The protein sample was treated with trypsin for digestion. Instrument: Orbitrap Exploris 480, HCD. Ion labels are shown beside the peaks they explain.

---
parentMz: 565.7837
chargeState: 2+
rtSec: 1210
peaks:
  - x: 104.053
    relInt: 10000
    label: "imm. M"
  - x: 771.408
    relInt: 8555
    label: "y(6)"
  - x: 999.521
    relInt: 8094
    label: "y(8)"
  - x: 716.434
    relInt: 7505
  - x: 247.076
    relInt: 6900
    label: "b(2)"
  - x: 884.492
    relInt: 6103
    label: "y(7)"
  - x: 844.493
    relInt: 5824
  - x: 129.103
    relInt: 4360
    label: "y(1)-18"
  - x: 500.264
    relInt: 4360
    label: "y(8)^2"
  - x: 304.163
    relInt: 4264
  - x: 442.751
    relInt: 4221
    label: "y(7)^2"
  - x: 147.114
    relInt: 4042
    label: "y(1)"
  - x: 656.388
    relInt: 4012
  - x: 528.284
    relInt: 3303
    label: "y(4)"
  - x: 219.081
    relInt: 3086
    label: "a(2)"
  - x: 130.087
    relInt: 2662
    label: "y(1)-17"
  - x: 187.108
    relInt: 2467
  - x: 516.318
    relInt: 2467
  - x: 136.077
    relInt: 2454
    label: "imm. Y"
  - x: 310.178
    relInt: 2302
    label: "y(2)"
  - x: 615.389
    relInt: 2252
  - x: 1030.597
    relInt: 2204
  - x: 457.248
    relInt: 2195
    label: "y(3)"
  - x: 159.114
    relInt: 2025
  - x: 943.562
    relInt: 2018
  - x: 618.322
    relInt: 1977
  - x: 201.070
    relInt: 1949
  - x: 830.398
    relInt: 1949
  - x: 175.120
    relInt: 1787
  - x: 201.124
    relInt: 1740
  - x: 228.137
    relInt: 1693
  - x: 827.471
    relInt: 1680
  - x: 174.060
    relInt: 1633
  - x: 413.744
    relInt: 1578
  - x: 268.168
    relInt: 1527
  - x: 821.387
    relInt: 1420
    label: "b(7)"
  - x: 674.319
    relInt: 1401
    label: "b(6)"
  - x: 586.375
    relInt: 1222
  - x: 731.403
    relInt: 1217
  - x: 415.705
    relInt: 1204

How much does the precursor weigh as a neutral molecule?
1129.553 Da, obtained as 2 × (m/z − 1.00728).

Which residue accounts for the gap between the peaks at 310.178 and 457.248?
The gap is 147.070, which matches phenylalanine (F), residue mass 147.068.

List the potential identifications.
  MDIDKAFYK: 99%
Likely co-fragmented peptide: VSVQTVEVIR, charge 2, m/z 565.33; its peaks: y(1) 175.12, b(2) 187.11, y(4) 516.32, y(5) 615.39, y(6) 716.43, y(7) 844.49, y(8) 943.56, y(9) 1030.60